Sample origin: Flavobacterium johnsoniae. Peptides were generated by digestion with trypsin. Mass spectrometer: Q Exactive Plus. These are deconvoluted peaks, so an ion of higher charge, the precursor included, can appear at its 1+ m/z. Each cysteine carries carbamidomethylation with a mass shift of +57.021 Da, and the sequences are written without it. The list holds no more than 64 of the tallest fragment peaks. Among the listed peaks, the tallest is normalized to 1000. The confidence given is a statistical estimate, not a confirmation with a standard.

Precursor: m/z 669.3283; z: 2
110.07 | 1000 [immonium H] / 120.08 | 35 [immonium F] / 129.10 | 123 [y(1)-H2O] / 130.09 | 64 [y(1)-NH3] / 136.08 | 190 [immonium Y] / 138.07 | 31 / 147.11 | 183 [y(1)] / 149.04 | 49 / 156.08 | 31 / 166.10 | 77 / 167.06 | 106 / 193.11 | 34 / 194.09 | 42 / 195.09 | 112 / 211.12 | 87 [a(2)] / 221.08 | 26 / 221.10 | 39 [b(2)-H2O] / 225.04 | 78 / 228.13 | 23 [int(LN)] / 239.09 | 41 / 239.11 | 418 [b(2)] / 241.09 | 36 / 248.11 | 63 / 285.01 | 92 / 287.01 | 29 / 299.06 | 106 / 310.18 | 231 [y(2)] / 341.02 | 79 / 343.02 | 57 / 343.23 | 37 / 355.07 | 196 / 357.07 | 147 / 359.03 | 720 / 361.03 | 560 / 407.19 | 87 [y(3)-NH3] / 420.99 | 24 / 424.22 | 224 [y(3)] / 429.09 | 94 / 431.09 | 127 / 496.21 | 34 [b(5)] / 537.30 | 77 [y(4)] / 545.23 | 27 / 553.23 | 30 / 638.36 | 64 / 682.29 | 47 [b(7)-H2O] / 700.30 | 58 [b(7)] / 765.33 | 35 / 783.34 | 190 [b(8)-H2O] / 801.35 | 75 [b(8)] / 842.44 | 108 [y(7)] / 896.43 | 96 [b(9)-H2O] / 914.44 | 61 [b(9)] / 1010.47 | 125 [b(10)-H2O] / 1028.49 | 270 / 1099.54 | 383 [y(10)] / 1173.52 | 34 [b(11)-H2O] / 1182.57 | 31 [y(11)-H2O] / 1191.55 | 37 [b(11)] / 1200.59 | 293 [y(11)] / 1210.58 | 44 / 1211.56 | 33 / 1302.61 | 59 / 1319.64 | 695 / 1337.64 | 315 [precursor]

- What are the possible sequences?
  HTAGEGFTLNYK
Conf.: 99%

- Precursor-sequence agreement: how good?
  The calculated m/z comes out at 669.3279, for an error of +0.7 ppm.

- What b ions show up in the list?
  b2, b5, b7, b8, b9 and b11.